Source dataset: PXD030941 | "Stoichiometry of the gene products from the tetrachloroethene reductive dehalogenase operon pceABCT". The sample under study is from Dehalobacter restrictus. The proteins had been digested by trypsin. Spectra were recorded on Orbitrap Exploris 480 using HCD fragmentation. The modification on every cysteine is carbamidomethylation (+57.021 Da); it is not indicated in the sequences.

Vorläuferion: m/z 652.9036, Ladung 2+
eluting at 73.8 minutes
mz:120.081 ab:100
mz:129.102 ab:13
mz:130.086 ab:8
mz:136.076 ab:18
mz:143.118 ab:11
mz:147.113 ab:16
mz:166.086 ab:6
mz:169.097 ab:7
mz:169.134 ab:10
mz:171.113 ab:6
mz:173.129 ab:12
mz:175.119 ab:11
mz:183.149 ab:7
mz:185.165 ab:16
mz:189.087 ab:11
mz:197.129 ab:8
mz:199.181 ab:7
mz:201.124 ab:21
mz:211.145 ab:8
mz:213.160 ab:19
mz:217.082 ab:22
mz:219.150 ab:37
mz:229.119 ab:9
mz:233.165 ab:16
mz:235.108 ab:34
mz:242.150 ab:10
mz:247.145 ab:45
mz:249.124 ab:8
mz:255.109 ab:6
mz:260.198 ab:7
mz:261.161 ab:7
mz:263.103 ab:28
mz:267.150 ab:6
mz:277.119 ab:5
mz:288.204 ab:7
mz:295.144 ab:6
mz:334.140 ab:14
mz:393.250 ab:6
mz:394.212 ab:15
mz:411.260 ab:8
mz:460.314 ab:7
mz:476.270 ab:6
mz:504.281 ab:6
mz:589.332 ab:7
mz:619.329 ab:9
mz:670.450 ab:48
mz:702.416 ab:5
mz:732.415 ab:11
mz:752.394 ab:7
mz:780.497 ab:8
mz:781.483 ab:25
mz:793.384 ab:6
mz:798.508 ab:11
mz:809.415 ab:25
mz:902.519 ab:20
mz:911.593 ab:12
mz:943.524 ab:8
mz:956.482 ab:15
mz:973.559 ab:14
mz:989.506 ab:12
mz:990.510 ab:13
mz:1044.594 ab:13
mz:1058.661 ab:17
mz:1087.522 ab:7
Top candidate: VFFIQPLTVLK
Confidence: 99%
Molecular formula: C66H105N13O14
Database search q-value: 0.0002
From protein: Probable dual-specificity RNA methyltransferase RlmN (rlmN, A0A857DI04)
Position in protein: 60-70
Precursor neutral mass: 1303.793 Da
Residues whose order the peaks leave open: V1-F2, T8-V9
Interpreted peaks: 120.081: Imm-F, 129.102: y1-H2O, 130.086: y1-NH3, 147.113: y1, 219.150: a2, 247.145: b2, 260.198: y2, 394.212: b3, 411.260: internal PLTV, 460.314: y4, 670.450: y6, 732.415: b6, 780.497: y7-H2O, 781.483: y7-NH3, 798.508: y7, 911.593: y8, 1058.661: y9